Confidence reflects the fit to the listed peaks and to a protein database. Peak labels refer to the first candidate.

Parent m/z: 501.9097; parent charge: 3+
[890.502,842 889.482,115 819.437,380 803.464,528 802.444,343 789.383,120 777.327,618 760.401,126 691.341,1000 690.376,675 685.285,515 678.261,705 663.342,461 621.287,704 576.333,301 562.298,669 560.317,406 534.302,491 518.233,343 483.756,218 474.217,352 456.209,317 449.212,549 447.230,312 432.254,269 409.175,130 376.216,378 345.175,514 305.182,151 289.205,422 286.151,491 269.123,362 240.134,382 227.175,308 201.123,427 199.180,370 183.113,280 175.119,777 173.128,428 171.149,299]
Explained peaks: y3 +M[Oxidation]DK = 409.175, y5 +FE = 685.285, b2 +ER = 286.151, b3 +Y = 449.212, b4 +I = 562.298, b5 +E = 691.341, b6 +K = 819.437, b7(2+) +F = 483.756, y3-CH4SO = 345.175, y4-CH4SO = 474.217, y5-CH4SO = 621.287, b2-NH3 = 269.123, a4 = 534.302, a5 = 663.342
Interpretation: ERYIEKFEM[Oxidation]DK (0.99)
PTMs: oxidation on M9; Calculated monoisotopic mass: 1502.7075 Da; Precursor mass error: -0.2 ppm; Bond coverage: 7 of 10; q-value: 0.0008; Neutral mass: 1502.707 Da

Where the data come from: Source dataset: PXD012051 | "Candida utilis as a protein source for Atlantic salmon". Origin (species): Salmo salar. Recorded for this sample: material: blood plasma. Proteolytic enzyme: trypsin. Run on Q Exactive.